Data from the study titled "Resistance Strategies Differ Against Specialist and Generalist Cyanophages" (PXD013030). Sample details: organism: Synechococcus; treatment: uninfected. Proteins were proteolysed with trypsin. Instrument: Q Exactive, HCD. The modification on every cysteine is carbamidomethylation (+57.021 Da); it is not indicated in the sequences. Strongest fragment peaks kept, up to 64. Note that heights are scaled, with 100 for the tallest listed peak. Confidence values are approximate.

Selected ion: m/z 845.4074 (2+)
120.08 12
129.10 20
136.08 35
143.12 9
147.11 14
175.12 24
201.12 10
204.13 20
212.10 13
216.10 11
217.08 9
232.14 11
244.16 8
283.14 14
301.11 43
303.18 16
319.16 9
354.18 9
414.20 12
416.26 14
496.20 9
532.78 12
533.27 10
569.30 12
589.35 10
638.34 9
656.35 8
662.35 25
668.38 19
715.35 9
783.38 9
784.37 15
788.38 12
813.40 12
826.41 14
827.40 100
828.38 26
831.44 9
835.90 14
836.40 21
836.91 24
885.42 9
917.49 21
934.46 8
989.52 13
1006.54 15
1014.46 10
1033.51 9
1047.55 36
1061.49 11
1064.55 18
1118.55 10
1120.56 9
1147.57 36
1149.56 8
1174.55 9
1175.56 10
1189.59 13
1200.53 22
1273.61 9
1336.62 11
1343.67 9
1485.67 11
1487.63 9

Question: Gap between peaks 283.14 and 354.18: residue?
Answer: That is a gap of 71.04, so it matches alanine (A) (residue mass 71.04).

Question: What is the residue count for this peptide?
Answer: A total of 17 residues.

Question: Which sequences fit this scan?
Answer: NPAAM[Oxidation]AEAM[Oxidation]GQAVIAGR, probability 99%

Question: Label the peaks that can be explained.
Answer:
y(1)+: 175.12
y(2)+: 232.14
y(3)+: 303.18
y(4)+: 416.26
y(10)+: 989.52
y(11)+: 1118.55
y(12)+: 1189.59
y(13)+: 1336.62
y(16)++: 788.38
b(2)+: 212.10
b(3)+: 283.14
b(4)+: 354.18
y(14)-CH4SO+: 1343.67
parent-H2O++: 836.40
parent-NH3++: 836.91